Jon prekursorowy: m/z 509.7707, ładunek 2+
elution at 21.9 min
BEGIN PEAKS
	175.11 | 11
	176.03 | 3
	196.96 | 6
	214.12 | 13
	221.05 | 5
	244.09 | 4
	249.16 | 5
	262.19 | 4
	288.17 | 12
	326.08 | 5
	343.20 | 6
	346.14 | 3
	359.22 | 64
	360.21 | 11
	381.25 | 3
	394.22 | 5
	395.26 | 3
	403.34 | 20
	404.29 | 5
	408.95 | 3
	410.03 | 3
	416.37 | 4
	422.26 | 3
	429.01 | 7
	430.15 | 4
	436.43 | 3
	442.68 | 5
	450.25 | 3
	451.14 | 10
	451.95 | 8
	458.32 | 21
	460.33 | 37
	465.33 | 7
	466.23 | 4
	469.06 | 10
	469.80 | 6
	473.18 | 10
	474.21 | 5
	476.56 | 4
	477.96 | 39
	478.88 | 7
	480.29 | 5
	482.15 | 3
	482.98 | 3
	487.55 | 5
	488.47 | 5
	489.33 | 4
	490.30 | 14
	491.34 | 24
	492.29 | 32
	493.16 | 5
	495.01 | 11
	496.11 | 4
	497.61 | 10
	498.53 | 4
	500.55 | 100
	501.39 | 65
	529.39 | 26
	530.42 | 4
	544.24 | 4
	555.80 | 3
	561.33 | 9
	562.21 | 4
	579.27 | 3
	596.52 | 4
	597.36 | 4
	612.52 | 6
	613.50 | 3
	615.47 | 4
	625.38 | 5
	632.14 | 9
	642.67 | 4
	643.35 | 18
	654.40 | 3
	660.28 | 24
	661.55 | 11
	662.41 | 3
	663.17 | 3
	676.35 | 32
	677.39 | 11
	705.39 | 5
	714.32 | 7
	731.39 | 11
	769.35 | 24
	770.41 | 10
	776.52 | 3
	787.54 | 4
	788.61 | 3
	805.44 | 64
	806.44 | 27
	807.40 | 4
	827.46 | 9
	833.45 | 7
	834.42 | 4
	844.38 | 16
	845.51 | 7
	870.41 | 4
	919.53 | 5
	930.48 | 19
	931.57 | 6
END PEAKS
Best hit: VNEM[Oxidation]AVAIR [near certain]
PTMs: oxidation on M4
Chemical formula: C42H75N13O14S
Mass error: -0.9 ppm
Explained intensity: 54%
Cleavages seen: 8 of 8
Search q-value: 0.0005
Neutral mass: 1017.527 Da
What each peak is: 175.11 (y_1) | 288.17 (y_2) | 359.22 (y_3) | 458.32 (y_4) | 529.39 (y_5) | 676.35 (y_6) | 805.44 (y_7) | 403.34 (y_7 2+) | 919.53 (y_8) | 460.33 (y_8 2+) | 214.12 (b_2) | 343.20 (b_3) | 490.30 (b_4) | 561.33 (b_5) | 660.28 (b_6) | 731.39 (b_7) | 844.38 (b_8) | 326.08 (b_3-NH3) | 473.18 (b_4-NH3) | 544.24 (b_5-NH3) | 643.35 (b_6-NH3) | 714.32 (b_7-NH3) | 827.46 (b_8-NH3) | 500.55 (precursor-H2O 2+) | 360.21 (y_3 13C) | 530.42 (y_5 13C) | 562.21 (b_5 13C) | 677.39 (y_6 13C) | 806.44 (y_7 13C) | 845.51 (b_8 13C)

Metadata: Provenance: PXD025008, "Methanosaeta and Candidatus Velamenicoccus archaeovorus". Sample details: run type: fraction series; organism: Methanosaeta and Candidatus Velamenicoccus archaeovorus (enrichment culture); material: cells; medium: methanogenic medium with limonene as carbon source; fraction: gel slice 02. Digestion was done with trypsin. Recorded with CID fragmentation (instrument: LTQ Orbitrap Velos). MS2 resolution: low (0.5 m/z tolerance).